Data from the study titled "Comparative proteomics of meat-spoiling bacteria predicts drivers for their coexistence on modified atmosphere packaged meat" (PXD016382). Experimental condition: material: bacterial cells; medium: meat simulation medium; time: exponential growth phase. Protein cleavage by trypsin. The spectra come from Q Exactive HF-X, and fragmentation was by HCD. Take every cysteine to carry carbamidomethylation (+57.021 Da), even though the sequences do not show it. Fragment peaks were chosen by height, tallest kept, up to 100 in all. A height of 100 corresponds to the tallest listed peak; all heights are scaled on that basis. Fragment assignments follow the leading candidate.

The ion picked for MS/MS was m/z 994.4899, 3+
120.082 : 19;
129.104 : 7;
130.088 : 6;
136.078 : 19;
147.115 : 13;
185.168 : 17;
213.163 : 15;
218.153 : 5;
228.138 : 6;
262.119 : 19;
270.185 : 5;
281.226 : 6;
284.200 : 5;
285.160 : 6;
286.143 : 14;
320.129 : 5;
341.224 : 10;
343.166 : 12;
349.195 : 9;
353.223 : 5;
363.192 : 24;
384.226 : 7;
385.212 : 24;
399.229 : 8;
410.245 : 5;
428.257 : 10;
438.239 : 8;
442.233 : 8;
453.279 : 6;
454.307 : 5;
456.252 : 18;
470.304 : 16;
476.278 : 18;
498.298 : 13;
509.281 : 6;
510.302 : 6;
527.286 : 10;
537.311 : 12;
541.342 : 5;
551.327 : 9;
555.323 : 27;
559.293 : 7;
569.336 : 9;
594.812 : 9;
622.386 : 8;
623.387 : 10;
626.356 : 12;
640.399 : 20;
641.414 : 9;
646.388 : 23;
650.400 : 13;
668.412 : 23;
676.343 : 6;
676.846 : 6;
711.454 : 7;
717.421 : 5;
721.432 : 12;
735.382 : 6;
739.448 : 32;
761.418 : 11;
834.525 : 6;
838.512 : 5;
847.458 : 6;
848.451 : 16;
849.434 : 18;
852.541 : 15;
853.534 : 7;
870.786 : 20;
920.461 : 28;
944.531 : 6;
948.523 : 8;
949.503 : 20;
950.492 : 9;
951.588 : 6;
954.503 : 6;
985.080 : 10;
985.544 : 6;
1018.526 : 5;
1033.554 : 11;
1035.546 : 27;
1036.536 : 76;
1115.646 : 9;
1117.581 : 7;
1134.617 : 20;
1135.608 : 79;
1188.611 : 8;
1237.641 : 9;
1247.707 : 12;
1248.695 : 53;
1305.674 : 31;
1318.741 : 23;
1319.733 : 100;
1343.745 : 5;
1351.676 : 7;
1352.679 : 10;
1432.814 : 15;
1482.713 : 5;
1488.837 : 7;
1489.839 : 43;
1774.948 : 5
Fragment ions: 147.115 [y_1 +K], 218.153 [y_2 +A], 349.195 [y_3 +M], 735.382 [y_7], 849.434 [y_8 +N], 920.461 [y_9 +A], 1033.554 [y_10 +I], 1237.641 [y_12 +GF], 1352.679 [y_13 +D], 676.846 [y_13++], 510.302 [b_5], 954.503 [b_10], 1117.581 [b_11 +Y], 559.293 [b_11++], 1188.611 [b_12 +A], 594.812 [b_12++], 1351.676 [b_13 +Y], 676.343 [b_13++], 1482.713 [b_14 +M], 129.104 [y_1-H2O], 130.088 [y_1-NH3], 120.082 [imm(F)], 136.078 [imm(Y)]
Possible sequences:
1. KAVNPATGSQYAYMFDGFIANASDIMAK - 90%
PTMs: none
Chemical formula: C133H201N33O41S2
Theoretical neutral mass: 2980.4099 Da
Intensity explained: 16%
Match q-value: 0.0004
Organism: Brochothrix thermosphacta
Order not fixed by the main ion series: K1-P5, A6-Q10, G17-F18, A22-I25
Another precursor seems to contribute: VLNGLGIAIVSTSEGVITDK (2+, m/z 993.57): 213.163 [b_2], 363.192 [y_3], 384.226 [b_4], 476.278 [y_4], 761.418 [y_7], 848.451 [y_8], 1036.536 [y_10], 1432.814 [y_14]